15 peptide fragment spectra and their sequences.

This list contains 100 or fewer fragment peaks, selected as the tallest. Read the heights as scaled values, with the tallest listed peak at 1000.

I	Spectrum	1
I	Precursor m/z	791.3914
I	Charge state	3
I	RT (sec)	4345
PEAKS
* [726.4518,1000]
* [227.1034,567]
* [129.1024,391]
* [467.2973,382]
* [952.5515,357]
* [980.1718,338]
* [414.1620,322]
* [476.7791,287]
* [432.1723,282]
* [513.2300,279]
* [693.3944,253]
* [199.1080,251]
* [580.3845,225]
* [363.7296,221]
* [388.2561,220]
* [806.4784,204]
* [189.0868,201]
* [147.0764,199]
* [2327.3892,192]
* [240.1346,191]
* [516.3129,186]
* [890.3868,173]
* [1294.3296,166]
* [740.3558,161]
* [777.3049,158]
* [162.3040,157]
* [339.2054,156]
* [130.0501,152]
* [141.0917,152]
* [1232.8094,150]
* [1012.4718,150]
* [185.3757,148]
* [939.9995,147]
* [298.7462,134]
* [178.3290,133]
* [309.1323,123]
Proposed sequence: DTNTVLKC[Carbamidomethyl]GMNGEPEPIQKLQ (good, 90%)
Precursor error: +0.5 ppm
Bonds covered: 6 of 20
Protein: Retinoblastoma-binding protein 5 homolog isoform X1 (LOC113497260, A0A7E5VW76)
Neutral mass: 2371.152 Da
Marked peaks: 726.4518: y6, 227.1034: int EP, 467.2973: int PIQK, 952.5515: y8, 414.1620: b4-H2O, 476.7791: y8^2+, 432.1723: b4, 513.2300: b5-H2O, 693.3944: int PEPIQK, 199.1080: int EP-CO, 580.3845: int PIQKL, 363.7296: y6^2+, 388.2561: y3, 189.0868: a2, 147.0764: y1, 516.3129: y4, 339.2054: int PIQ, 130.0501: y1-NH3

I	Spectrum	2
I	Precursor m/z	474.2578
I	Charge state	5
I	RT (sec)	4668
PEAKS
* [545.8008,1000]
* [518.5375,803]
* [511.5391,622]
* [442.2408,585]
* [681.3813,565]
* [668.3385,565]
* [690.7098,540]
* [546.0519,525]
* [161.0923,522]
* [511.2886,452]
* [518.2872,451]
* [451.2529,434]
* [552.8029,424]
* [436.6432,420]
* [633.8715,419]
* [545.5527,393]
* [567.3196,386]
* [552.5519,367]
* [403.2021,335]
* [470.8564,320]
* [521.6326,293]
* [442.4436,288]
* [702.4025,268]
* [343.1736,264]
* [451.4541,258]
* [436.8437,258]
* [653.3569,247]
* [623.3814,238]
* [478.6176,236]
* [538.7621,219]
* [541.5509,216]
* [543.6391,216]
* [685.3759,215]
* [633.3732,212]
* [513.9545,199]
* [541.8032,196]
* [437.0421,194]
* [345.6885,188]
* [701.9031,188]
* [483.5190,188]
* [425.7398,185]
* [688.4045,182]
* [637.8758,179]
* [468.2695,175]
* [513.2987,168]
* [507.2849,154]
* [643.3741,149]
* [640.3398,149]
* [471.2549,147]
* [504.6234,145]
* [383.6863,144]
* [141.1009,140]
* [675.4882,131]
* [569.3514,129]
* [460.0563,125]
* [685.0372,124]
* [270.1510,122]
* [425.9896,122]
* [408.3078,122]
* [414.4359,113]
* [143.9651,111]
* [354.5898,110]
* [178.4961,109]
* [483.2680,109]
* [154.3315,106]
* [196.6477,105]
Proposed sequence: DARVPEHEAAARALERLALHAA (good, 90%)
Precursor error: -1.7 ppm
Bonds covered: 10 of 21
Protein: protein-tyrosine-phosphatase (LOC113500185, A0A7E5W867)
Neutral mass: 2366.253 Da
Marked peaks: 442.2408: b4, 668.3385: b6, 690.7098: b19^3+, 161.0923: y2, 451.2529: y21^5+, 567.3196: y16^3+, 403.2021: b7^2+, 470.8564: precursor-NH3^5+, 521.6326: y15^3+, 343.1736: b3, 451.4541: y21^5+ M+1, 478.6176: y14^3+, 538.7621: b10^2+, 637.8758: y12-NH3^2+, 640.3398: a6, 270.1510: b5^2+

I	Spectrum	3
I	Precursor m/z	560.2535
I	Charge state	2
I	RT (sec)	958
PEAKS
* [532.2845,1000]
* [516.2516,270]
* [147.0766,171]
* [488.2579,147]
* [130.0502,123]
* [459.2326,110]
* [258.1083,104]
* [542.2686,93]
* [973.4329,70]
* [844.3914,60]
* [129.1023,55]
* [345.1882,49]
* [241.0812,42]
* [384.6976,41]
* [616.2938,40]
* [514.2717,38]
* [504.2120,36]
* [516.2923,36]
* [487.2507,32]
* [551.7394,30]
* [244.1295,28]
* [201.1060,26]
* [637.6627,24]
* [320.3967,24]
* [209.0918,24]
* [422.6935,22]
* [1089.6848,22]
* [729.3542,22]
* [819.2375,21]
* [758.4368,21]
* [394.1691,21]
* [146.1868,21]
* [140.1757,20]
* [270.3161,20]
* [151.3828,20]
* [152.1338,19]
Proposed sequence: DKKDEPMEQ (firm, 99%)
Precursor error: +0.9 ppm
Bonds covered: 5 of 8
Protein: SWI/SNF-related matrix-associated actin-dependent regulator of chromatin subfamily E member 1-like isoform X1 (LOC113500358, A0A7E5W8B8)
Neutral mass: 1118.492 Da
Marked peaks: 147.0766: y1, 130.0502: y1-NH3, 258.1083: y2-H2O, 973.4329: b8, 844.3914: b7, 616.2938: b5, 504.2120: y4, 487.2507: b4, 551.7394: precursor-NH3^2+, 244.1295: b2, 422.6935: b7^2+

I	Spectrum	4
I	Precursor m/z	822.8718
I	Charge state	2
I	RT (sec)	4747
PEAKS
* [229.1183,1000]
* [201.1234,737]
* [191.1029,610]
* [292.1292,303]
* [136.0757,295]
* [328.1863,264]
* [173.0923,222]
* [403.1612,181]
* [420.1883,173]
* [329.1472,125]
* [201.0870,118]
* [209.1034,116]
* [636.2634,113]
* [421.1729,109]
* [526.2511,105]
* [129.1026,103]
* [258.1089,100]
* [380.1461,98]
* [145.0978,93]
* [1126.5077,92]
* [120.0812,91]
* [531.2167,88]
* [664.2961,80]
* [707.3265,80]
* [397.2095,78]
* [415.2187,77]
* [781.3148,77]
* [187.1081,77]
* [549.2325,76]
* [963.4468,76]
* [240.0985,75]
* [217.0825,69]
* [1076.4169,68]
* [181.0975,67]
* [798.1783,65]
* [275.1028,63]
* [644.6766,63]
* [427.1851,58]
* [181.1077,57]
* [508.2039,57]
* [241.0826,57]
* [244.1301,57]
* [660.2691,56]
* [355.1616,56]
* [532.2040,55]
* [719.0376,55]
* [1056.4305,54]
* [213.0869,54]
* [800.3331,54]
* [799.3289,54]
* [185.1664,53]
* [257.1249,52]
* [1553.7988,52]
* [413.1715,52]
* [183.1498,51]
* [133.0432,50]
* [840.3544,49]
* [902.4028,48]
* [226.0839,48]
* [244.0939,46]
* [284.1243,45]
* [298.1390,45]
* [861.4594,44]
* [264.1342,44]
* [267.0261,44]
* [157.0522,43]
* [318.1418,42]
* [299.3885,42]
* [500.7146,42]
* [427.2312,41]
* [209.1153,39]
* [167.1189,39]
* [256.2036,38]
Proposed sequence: DLVSEYQQYQEATA (firm, 99%)
Precursor error: -1.5 ppm
Bonds covered: 7 of 13
Neutral mass: 1643.729 Da
Marked peaks: 229.1183: b2, 201.1234: a2, 191.1029: y2, 292.1292: int YQ, 136.0757: immonium Y, 328.1863: b3, 173.0923: y2-H2O, 403.1612: int EYQ-H2O, 420.1883: int YQQ, 329.1472: int QEA, 201.0870: int EA, 421.1729: int EYQ, 526.2511: b5-H2O, 258.1089: int QE, 380.1461: int SEY, 1126.5077: b9, 664.2961: y6-H2O, 707.3265: b6, 397.2095: b4-H2O, 415.2187: b4, 187.1081: int VS, 549.2325: int EYQQ, 963.4468: b8, 240.0985: int QE-H2O, 217.0825: int SE, 508.2039: int SEYQ, 244.1301: y3-H2O, 257.1249: int QQ, 264.1342: int YQ-CO

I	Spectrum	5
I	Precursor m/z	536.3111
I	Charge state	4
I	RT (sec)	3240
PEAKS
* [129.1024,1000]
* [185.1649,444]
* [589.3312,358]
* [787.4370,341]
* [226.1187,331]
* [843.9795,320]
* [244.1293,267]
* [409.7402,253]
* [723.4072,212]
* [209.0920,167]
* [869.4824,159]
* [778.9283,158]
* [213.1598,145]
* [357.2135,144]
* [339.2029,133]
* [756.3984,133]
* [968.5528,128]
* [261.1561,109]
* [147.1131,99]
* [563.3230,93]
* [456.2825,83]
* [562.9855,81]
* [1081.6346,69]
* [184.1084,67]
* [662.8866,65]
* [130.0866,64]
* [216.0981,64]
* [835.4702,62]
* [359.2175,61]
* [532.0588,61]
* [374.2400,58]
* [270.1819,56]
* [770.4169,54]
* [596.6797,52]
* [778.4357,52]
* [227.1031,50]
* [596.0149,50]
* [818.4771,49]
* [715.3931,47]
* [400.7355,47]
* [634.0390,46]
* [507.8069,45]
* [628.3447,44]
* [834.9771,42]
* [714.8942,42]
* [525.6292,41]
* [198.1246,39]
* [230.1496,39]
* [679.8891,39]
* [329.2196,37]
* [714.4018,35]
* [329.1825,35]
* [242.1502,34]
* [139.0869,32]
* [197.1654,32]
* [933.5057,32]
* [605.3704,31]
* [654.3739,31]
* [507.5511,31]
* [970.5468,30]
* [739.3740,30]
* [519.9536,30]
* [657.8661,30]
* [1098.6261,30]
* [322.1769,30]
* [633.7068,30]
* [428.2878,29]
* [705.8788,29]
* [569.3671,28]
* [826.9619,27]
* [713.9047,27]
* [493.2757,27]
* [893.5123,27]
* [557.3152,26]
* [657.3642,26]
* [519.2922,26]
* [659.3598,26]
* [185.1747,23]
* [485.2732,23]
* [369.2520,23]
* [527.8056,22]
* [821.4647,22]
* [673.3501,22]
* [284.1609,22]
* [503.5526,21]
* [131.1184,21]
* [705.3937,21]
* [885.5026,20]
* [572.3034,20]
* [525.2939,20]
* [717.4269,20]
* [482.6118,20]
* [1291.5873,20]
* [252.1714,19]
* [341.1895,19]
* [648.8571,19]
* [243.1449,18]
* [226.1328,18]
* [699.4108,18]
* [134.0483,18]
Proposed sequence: DKLVIQSGRLVDTKSQLNK (firm, 99%)
Precursor error: -0.7 ppm
Bonds covered: 13 of 18
Protein: Chromatin-remodeling complex ATPase chain Iswi isoform X1 (LOC113508326, A0A7E5X3T9)
Neutral mass: 2141.215 Da
Marked peaks: 129.1024: y1-H2O, 185.1649: int LV-CO, 589.3312: y5, 787.4370: y14^2+, 226.1187: b2-H2O, 843.9795: y15^2+, 244.1293: b2, 409.7402: y7^2+, 723.4072: y13^2+, 778.9283: y14-NH3^2+, 213.1598: int LV, 357.2135: b3, 339.2029: b3-H2O, 261.1561: y2, 147.1131: y1, 563.3230: y15^3+ M+1, 456.2825: b4, 562.9855: y15^3+, 662.8866: b12^2+, 130.0866: y1-NH3, 216.0981: int QS, 835.4702: y15-NH3^2+, 359.2175: y6^2+, 532.0588: precursor-NH3^4+, 374.2400: y3, 778.4357: y14-H2O^2+, 227.1031: b2-NH3, 596.0149: y16^3+, 818.4771: y7, 715.3931: y13-NH3^2+ M+1, 400.7355: y7-H2O^2+, 634.0390: y17^3+ M+1, 834.9771: y15-H2O^2+, 714.8942: y13-NH3^2+, 230.1496: int TK, 679.8891: y12^2+, 329.2196: a3, 714.4018: y13-H2O^2+, 329.1825: int IQS, 242.1502: int IQ, 933.5057: y8, 605.3704: b11^2+, 654.3739: b12-NH3^2+, 633.7068: y17^3+, 428.2878: a4, 569.3671: b5, 893.5123: y16^2+, 485.2732: y4-NH3, 572.3034: y5-NH3, 525.2939: y14^3+, 717.4269: y6, 482.6118: y13^3+, 243.1449: y2-H2O, 699.4108: y6-H2O

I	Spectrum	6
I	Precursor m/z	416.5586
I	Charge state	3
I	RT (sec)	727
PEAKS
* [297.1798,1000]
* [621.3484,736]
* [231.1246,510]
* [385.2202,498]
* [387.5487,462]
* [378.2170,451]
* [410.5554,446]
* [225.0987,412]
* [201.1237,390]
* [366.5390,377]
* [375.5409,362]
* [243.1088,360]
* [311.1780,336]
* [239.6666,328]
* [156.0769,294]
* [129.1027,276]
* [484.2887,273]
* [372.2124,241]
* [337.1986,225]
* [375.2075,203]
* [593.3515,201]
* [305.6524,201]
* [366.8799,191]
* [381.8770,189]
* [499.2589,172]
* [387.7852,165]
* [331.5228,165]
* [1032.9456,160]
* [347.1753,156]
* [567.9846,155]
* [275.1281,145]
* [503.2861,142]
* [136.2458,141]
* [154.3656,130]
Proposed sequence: DLRVHQQKHS (firm, 99%)
Precursor error: +0.7 ppm
Bonds covered: 6 of 9
Protein: Zinc finger protein 845-like (LOC113493812, A0A7E5VH46)
Neutral mass: 1246.654 Da
Marked peaks: 621.3484: b5, 385.2202: b3, 378.2170: y9^3+, 410.5554: precursor-H2O^3+, 225.0987: y2-H2O, 201.1237: a2, 243.1088: y2, 311.1780: b5^2+, 484.2887: b4, 375.2075: b6^2+, 593.3515: a5, 305.6524: y5-NH3^2+, 499.2589: y4, 503.2861: b8^2+

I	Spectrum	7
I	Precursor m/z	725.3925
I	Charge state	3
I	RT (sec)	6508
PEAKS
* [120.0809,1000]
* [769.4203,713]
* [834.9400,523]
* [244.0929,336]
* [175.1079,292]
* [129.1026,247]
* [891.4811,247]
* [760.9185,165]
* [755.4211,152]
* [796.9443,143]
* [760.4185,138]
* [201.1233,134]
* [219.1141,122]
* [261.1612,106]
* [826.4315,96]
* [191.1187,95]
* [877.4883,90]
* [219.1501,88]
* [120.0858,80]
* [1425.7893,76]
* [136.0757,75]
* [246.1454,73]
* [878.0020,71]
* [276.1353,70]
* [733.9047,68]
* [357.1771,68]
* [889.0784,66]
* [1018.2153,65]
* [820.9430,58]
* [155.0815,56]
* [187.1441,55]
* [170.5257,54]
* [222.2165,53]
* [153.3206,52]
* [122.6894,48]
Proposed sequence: DQLKQRLPGISETAMIFAGV (good, 90%)
Precursor error: -0.4 ppm
Bonds covered: 7 of 19
Neutral mass: 2173.156 Da
Marked peaks: 120.0809: immonium F, 834.9400: b15^2+, 244.0929: b2, 175.1079: y2, 891.4811: b16^2+, 760.9185: b14-H2O^2+ M+1, 760.4185: b14-H2O^2+, 201.1233: int IS, 219.1141: int FA, 261.1612: int IF, 826.4315: b15-NH3^2+, 191.1187: int FA-CO, 246.1454: y3, 276.1353: int FAG, 733.9047: b13^2+, 357.1771: b3, 155.0815: int PG

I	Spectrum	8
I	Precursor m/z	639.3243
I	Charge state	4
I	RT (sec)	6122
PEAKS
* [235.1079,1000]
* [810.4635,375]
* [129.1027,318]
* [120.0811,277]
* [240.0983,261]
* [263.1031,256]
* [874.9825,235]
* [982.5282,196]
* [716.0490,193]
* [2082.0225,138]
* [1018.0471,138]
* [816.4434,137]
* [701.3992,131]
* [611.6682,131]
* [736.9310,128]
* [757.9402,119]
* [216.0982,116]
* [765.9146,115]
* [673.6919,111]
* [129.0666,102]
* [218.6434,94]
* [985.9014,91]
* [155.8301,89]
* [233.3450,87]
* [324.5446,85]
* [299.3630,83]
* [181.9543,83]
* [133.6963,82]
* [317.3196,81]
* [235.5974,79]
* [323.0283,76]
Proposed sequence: DFEQANTEFEELRSQLAKAKIS (good, 90%)
Precursor error: -1.2 ppm
Bonds covered: 6 of 21
Protein: Large ribosomal subunit protein eL18 (LOC113498215, A0A7E5W030)
Neutral mass: 2553.268 Da
Marked peaks: 235.1079: a2, 810.4635: y14^2+, 120.0811: immonium F, 263.1031: b2, 874.9825: y15^2+, 982.5282: y17^2+, 1018.0471: y18^2+, 736.9310: y13^2+, 216.0982: int NT

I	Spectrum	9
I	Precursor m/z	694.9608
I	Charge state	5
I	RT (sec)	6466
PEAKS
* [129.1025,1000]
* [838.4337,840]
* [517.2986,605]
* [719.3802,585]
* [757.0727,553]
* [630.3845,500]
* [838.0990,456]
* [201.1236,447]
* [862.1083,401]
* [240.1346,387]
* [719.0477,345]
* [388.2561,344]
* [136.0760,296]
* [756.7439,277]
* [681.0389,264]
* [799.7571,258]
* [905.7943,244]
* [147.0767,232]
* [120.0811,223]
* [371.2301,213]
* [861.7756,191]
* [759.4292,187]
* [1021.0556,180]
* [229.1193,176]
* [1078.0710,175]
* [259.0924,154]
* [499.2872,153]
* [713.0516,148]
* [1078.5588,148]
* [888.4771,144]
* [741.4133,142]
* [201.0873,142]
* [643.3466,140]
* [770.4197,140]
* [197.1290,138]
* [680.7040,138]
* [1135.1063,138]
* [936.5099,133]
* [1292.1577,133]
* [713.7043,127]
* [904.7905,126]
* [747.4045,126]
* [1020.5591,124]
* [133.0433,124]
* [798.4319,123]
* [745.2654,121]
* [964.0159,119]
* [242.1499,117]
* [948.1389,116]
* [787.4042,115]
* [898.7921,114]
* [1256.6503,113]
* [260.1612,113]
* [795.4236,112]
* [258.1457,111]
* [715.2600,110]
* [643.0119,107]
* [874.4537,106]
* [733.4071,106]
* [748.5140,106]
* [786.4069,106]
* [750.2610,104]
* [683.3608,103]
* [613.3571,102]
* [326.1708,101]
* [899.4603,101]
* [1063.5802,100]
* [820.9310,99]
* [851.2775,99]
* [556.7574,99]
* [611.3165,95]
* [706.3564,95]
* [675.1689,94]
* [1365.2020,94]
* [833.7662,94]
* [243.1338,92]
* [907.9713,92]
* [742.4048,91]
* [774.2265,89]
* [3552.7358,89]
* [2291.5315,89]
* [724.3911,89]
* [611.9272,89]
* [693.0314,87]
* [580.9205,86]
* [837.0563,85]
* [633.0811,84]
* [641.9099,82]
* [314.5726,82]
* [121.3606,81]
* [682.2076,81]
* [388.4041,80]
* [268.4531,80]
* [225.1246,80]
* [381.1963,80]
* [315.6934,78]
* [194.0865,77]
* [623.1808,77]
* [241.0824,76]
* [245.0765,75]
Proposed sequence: DIC[Carbamidomethyl]KEIESHFGKKIQLLDIEDAEEIEKIGA (firm, 99%)
Precursor error: +0.7 ppm
Bonds covered: 15 of 29
Protein: RNA helicase (LOC113508311, A0A7E5X1L6)
Neutral mass: 3469.768 Da
Marked peaks: 838.4337: b21^3+ M+1, 517.2986: y5, 719.3802: b18^3+ M+1, 757.0727: b19^3+ M+1, 630.3845: y6, 838.0990: b21^3+, 201.1236: a2, 862.1083: b22^3+ M+1, 719.0477: b18^3+, 388.2561: y4, 756.7439: b19^3+, 681.0389: b17^3+ M+1, 799.7571: b20^3+, 147.0767: y2, 120.0811: immonium F, 371.2301: y4-NH3, 861.7756: b22^3+, 759.4292: y7, 1021.0556: b17^2+ M+1, 229.1193: b2, 1078.0710: b18^2+, 499.2872: y5-H2O, 888.4771: y8, 741.4133: y7-H2O, 643.3466: b16^3+ M+1, 680.7040: b17^3+, 1292.1577: b22^2+, 904.7905: b23^3+, 1020.5591: b17^2+, 133.0433: immonium C(cam), 964.0159: b16^2+, 242.1499: y3-H2O, 1256.6503: b21^2+, 260.1612: y3, 643.0119: b16^3+, 613.3571: y6-NH3, 820.9310: y15-NH3^2+, 556.7574: b9^2+, 742.4048: y7-NH3, 315.6934: y6^2+

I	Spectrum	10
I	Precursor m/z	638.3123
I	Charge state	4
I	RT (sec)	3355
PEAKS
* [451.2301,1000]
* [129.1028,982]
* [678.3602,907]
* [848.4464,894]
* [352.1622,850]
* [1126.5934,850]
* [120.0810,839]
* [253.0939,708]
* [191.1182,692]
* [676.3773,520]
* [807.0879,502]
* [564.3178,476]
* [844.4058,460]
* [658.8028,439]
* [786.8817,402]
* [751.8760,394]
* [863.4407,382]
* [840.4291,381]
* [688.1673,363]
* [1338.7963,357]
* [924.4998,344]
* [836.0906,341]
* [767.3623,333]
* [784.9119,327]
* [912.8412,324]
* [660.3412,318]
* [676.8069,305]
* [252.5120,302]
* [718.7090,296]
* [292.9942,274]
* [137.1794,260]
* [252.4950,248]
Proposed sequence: DHVVLGGGQDAM[Oxidation]EVTTTSTRQGKF (good, 90%)
Precursor error: +0.8 ppm
Bonds covered: 9 of 23
Protein: Eukaryotic translation initiation factor 3 subunit I (LOC113494477, A0A7E5VK21)
Neutral mass: 2549.220 Da
Marked peaks: 451.2301: b4, 678.3602: b7, 352.1622: b3, 1126.5934: y10, 120.0810: immonium F, 253.0939: b2, 564.3178: b5, 844.4058: y15^2+, 786.8817: y14^2+, 863.4407: b9, 924.4998: y8, 660.3412: b7-H2O

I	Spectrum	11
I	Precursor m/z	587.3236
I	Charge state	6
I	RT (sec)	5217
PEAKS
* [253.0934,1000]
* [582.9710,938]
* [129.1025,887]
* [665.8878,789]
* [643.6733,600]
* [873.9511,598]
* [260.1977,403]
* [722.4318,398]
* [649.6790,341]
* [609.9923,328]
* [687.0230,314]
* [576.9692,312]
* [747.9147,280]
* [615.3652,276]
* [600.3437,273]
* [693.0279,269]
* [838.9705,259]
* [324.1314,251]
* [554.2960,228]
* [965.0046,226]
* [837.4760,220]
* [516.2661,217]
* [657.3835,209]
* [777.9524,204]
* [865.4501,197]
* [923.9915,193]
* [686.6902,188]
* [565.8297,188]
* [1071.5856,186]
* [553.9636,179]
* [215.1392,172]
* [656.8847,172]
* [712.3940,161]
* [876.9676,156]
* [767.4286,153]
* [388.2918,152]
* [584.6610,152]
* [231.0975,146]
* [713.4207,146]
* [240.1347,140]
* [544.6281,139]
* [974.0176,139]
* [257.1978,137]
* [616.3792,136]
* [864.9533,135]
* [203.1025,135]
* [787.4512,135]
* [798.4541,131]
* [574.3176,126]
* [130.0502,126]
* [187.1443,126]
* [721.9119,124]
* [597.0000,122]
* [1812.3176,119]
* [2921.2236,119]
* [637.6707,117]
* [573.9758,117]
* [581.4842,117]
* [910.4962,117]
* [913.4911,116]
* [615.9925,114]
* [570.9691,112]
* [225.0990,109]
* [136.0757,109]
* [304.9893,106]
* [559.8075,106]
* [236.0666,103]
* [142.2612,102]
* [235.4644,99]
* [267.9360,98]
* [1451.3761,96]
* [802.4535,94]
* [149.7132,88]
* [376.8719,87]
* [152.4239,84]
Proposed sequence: DHAAEAQRAQQRALLSVTELTVDRETLQKKL (good, 90%)
Precursor error: +0.4 ppm
Bonds covered: 13 of 30
Protein: Rab GTPase-binding effector protein 1 isoform X1 (LOC113502180, A0A7E5WFD3)
Neutral mass: 3517.898 Da
Marked peaks: 253.0934: b2, 582.9710: b16^3+, 665.8878: y11^2+, 873.9511: b16^2+, 260.1977: y2, 722.4318: y12^2+, 649.6790: b18^3+, 615.3652: y10^2+, 324.1314: b3, 554.2960: b15^3+ M+1, 965.0046: b18-H2O^2+, 837.4760: y14^2+, 516.2661: b14^3+, 657.3835: y11-H2O^2+ M+1, 777.9524: y13-H2O^2+, 865.4501: b16-H2O^2+ M+1, 565.8297: y9^2+, 553.9636: b15^3+, 215.1392: int LT, 656.8847: y11-H2O^2+, 388.2918: y3, 231.0975: int TE, 713.4207: y12-H2O^2+, 974.0176: b18^2+, 257.1978: int KK, 864.9533: b16-H2O^2+, 203.1025: int TE-CO, 187.1443: int LT-CO, 615.9925: b17^3+, 225.0990: a2

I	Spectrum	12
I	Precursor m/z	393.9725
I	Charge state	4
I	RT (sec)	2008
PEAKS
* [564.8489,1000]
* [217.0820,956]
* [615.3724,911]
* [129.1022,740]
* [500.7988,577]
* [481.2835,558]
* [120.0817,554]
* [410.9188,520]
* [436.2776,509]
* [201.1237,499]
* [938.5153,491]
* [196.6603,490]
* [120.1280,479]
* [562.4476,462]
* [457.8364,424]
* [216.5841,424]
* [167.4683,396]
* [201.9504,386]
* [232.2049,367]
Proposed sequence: DEVTKEVRIKEAR (good, 90%)
Precursor error: -1.4 ppm
Bonds covered: 4 of 12
Neutral mass: 1571.861 Da
Marked peaks: 564.8489: y9^2+, 217.0820: a2, 615.3724: y10^2+, 500.7988: y8^2+, 436.2776: y7^2+

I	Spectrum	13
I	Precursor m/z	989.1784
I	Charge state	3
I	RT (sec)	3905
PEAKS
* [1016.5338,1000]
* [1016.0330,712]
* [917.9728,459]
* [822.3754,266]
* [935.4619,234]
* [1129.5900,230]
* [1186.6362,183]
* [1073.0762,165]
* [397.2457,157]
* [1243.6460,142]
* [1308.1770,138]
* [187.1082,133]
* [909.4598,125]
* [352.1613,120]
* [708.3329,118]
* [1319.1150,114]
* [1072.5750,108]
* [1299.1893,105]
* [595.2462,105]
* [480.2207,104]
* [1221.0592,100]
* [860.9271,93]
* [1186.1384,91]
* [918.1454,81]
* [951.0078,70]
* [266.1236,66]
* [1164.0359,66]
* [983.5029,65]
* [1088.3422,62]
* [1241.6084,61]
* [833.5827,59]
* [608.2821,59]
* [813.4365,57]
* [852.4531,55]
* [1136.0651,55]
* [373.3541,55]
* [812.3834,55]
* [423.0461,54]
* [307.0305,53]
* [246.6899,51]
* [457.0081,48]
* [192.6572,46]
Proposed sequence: DVHQDLNIPVPPPASAANEPNAKRQRM (good, 90%)
Precursor error: +4.9 ppm
Bonds covered: 8 of 26
Protein: Proteasome activator complex subunit 3 isoform X1 (LOC113498463, A0A7E5W0X8)
Neutral mass: 2964.513 Da
Marked peaks: 1016.5338: y19^2+ M+1, 1016.0330: y19^2+, 917.9728: y17^2+, 822.3754: b7, 935.4619: b8, 1129.5900: y9, 1186.6362: y22^2+ M+1, 1073.0762: y20^2+ M+1, 187.1082: a2, 909.4598: y17-NH3^2+, 352.1613: b3, 708.3329: b6, 1072.5750: y20^2+, 595.2462: b5, 480.2207: b4, 860.9271: y16-NH3^2+, 1186.1384: y22^2+, 266.1236: int HQ

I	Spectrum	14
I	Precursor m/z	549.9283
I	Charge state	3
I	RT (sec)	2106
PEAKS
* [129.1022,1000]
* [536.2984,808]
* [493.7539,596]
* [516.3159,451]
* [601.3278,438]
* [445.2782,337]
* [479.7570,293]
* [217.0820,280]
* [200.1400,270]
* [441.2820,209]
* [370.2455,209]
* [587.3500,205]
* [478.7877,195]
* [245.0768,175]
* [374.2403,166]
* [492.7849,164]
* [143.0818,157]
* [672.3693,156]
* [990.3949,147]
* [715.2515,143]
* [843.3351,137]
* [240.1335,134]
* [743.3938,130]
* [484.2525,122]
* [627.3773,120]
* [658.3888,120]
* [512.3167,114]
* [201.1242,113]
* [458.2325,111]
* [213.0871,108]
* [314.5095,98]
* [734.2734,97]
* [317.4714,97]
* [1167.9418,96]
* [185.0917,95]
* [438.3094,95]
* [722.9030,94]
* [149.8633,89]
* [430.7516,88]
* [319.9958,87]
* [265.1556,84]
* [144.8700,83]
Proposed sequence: DEEKEETEAAAAKVQ (good, 90%)
Precursor error: -0.3 ppm
Bonds covered: 6 of 14
Neutral mass: 1646.763 Da
Marked peaks: 516.3159: y5, 445.2782: y4, 217.0820: a2, 370.2455: int AAKV, 587.3500: y6, 245.0768: b2, 374.2403: y3, 990.3949: b8, 843.3351: b7-H2O, 658.3888: y7

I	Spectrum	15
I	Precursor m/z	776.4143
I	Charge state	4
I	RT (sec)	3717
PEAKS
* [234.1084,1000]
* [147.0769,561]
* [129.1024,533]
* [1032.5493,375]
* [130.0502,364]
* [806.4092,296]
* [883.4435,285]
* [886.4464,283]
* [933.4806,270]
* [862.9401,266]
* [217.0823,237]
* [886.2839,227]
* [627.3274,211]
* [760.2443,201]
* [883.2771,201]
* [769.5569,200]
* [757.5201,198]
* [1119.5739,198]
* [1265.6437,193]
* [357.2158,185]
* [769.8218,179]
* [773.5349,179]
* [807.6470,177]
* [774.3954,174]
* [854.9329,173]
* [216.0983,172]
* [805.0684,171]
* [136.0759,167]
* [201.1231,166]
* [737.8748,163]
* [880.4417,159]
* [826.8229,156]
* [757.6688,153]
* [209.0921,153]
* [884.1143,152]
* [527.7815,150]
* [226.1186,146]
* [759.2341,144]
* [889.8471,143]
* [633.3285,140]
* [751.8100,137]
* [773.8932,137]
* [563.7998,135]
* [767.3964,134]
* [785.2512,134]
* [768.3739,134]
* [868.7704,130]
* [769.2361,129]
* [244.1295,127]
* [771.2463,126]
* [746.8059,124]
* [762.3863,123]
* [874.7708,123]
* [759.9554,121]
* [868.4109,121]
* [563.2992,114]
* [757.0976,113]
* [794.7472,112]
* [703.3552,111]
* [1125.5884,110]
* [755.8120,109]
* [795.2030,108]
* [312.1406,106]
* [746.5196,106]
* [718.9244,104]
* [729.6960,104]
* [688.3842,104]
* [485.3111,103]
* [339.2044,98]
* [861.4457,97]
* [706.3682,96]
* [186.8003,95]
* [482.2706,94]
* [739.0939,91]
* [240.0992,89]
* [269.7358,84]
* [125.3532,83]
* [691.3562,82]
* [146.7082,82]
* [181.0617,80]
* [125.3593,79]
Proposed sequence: DKLKPSQQEAQQTELLPEHGKALAEVSQ (good, 90%)
Precursor error: +9.3 ppm
Bonds covered: 13 of 27
Protein: PHD and RING finger domain-containing protein 1-like (LOC113500189, A0A7E5W7U6)
Neutral mass: 3101.628 Da
Marked peaks: 234.1084: y2, 147.0769: y1, 1032.5493: b18^2+, 130.0502: y1-NH3, 806.4092: b14^2+, 862.9401: b15^2+, 217.0823: y2-NH3, 627.3274: b11^2+, 1265.6437: y12, 357.2158: b3, 216.0983: y2-H2O, 527.7815: b9^2+, 226.1186: b2-H2O, 633.3285: y12^2+, 563.7998: b10^2+ M+1, 244.1295: b2, 563.2992: b10^2+, 1125.5884: b10, 485.3111: b4, 339.2044: b3-H2O, 861.4457: y16^2+, 691.3562: b12^2+

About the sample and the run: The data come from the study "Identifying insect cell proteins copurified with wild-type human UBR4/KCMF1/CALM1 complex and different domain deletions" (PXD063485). Organism(s): Trichoplusia ni. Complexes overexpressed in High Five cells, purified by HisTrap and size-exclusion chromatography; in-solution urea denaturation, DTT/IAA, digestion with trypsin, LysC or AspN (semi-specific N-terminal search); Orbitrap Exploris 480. Recorded for this sample: strain: High Five cells; material: purified recombinant human UBR4/KCMF1/CALM1 complex with copurified insect proteins; extract: HisTrap affinity and size-exclusion purification. Protease used: Asp-N. For these measurements the instrument was Orbitrap Exploris 480 and fragmentation was done by HCD.